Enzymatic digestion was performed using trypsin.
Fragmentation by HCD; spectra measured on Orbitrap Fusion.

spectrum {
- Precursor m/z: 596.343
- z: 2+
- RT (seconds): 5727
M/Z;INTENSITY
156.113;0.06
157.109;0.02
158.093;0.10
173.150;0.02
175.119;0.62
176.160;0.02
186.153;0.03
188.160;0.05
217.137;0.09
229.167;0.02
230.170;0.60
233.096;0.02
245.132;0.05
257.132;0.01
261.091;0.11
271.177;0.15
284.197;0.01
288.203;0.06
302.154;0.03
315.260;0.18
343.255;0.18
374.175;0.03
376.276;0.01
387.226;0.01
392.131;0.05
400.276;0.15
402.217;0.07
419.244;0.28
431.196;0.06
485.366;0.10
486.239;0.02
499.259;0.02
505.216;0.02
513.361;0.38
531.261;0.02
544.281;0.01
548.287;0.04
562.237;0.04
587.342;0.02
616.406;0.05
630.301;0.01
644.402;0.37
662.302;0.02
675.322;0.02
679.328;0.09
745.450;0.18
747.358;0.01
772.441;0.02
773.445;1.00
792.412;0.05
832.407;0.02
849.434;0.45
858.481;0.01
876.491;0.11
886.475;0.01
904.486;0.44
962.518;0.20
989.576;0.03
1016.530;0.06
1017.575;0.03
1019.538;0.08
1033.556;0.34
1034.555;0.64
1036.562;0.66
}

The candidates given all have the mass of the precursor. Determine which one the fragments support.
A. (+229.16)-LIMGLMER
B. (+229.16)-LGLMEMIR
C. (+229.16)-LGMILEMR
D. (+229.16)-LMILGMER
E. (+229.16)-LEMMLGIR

Selected: B, (+229.16)-LGLMEMIR.

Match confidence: 99%
Peaks accounted for: {"175.119": "y1+ +R", "288.203": "y2+ +I", "419.244": "y3+ +M", "548.287": "y4+ +E", "679.328": "y5+ +M", "792.412": "y6+ +L", "849.434": "y7+ +G", "343.255": "b1+ +(+229.16)-L", "400.276": "b2+ +G", "513.361": "b3+ +L", "644.402": "b4+ +M", "773.445": "b5+ +E", "904.486": "b6+ +M", "1017.575": "b7+ +I", "157.109": "y1-H2O+", "158.093": "y1-NH3+", "271.177": "y2-NH3+", "402.217": "y3-NH3+", "531.261": "y4-NH3+", "662.302": "y5-NH3+", "832.407": "y7-NH3+", "886.475": "b6-H2O+", "315.260": "a1+", "485.366": "a3+", "616.406": "a4+", "745.450": "a5+", "876.491": "a6+", "989.576": "a7+", "587.342": "p-H2O++", "217.137": "int(LM-CO)", "233.096": "int(ME-CO)", "245.132": "int(LM)", "261.091": "int(ME)", "302.154": "int(GLM)", "374.175": "int(LME)", "392.131": "int(MEM)", "431.196": "int(GLME)", "505.216": "int(LMEM)", "230.170": "intact tag"}